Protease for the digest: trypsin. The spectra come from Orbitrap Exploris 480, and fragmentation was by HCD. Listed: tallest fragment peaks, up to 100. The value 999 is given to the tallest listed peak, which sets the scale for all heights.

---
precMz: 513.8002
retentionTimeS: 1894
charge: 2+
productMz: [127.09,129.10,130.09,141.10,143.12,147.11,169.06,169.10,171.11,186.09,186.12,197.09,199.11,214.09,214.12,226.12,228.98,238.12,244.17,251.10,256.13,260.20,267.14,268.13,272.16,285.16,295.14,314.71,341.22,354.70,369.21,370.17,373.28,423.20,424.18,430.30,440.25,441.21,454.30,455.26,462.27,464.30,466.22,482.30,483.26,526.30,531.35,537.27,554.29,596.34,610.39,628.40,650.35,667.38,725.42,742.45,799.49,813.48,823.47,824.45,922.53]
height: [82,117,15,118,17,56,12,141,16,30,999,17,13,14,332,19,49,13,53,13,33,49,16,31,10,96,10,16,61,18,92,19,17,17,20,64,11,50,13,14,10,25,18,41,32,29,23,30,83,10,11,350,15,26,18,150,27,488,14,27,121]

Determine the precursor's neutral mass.
The calculation (m/z − 1.00728) × 2 returns 1025.586 Da.

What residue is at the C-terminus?
Lysine, K.

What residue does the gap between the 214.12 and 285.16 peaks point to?
Spacing 71.04 -> alanine (A), residue mass 71.04.

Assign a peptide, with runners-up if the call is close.
NVANPTGIIK
ID confidence: near certain

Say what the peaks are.
y1-H2O 129.10
y1-NH3 130.09
int(VA-CO) 143.12
y1 147.11
int(VA) 171.11
int(AN) 186.09
a2 186.12
b2-NH3 197.09
int(PT) 199.11
b2 214.12
int(PTG-H2O) 238.12
int(PTG) 256.13
y2 260.20
b3-H2O 267.14
b3-NH3 268.13
int(TGI) 272.16
b3 285.16
y6^2+ 314.71
int(PTGI) 369.21
int(NPTG) 370.17
y3 373.28
y4 430.30
int(PTGII) 482.30
y5 531.35
y6-H2O 610.39
y6 628.40
y7-NH3 725.42
y7 742.45
y8 813.48

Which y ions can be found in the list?
y1, y2, y3, y4, y5, y6, y7 and y8.